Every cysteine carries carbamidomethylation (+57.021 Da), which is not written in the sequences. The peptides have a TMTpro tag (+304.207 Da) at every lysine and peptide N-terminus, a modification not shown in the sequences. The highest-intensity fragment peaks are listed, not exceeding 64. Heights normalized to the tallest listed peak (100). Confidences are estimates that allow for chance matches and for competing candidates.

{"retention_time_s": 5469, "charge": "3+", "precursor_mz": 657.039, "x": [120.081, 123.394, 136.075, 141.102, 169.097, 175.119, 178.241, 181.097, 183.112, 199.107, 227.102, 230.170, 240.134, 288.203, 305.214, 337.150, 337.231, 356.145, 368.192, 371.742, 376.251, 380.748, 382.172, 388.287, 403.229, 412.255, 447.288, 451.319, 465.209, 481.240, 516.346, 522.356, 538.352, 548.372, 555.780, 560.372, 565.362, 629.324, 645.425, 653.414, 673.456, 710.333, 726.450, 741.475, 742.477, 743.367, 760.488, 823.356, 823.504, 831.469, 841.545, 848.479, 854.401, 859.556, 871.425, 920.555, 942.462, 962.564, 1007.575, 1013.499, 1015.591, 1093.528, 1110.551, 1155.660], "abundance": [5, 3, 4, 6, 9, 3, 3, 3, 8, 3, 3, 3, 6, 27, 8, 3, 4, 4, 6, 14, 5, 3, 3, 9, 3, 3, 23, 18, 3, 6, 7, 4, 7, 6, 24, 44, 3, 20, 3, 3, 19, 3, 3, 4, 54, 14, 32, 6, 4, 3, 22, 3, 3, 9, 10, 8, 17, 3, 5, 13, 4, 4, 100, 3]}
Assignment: AAILSVPAAQNPEDLR (99%)
Modifications: only the fixed ones
Matched intensity: 73%
Bonds covered: 14 of 15
Protein match: GATOR1 complex protein NPRL3 (NPRL3, Q12980)
Measured neutral mass: 1968.095 Da
Order not fixed by the main ion series: P12-E13
Peaks accounted for:
1110.551 → y10
742.477 → b5-H2O
560.372 → b3
760.488 → b5
288.203 → y2
555.780 → y10^2+
447.288 → b2
841.545 → b6-H2O
629.324 → y5
673.456 → b4
942.462 → y8
743.367 → y6
1013.499 → y9
871.425 → y7
169.097 → internal-PA
859.556 → b6
305.214 → intact tag
141.102 → internal-PA-CO
368.192 → internal-PAAQ
240.134 → internal-PAA
376.251 → b1
1093.528 → y10-NH3
175.119 → y1
854.401 → y7-NH3
227.102 → internal-PE
199.107 → internal-PE-CO
403.229 → y3

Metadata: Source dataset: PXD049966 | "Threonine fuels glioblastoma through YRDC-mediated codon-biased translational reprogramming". Species: Homo sapiens. Conditions of this sample: strain: GSC456; material: glioblastoma stem cells; health: glioblastoma; fraction: 04. Protein cleavage by trypsin. The mass spectrometer used was Orbitrap Fusion Lumos, with HCD as the fragmentation method.